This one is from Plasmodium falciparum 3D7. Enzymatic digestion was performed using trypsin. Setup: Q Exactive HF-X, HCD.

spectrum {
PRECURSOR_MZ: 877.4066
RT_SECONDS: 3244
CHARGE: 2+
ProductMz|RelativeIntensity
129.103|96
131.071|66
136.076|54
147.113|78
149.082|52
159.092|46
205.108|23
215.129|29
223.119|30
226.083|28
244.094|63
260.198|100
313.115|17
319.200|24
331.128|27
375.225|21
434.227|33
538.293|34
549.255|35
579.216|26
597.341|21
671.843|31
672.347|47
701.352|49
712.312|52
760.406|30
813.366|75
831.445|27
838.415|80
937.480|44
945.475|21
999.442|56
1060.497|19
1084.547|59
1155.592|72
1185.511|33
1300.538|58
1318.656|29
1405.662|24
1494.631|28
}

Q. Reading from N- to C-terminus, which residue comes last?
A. K = lysine.

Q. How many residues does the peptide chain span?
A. It has 15 residues.

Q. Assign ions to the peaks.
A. {"129.103": "y1-H2O", "136.076": "Y immonium", "147.113": "y1", "244.094": "b3-H2O", "260.198": "y2", "331.128": "b4-H2O", "375.225": "y3", "538.293": "y4", "701.352": "y5", "838.415": "y6", "937.480": "y7", "1084.547": "y8", "1155.592": "y9", "1318.656": "y10", "1405.662": "y11", "1494.631": "b13"}

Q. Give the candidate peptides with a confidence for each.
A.
1) SSSSSYAFVHYYDLK - 99%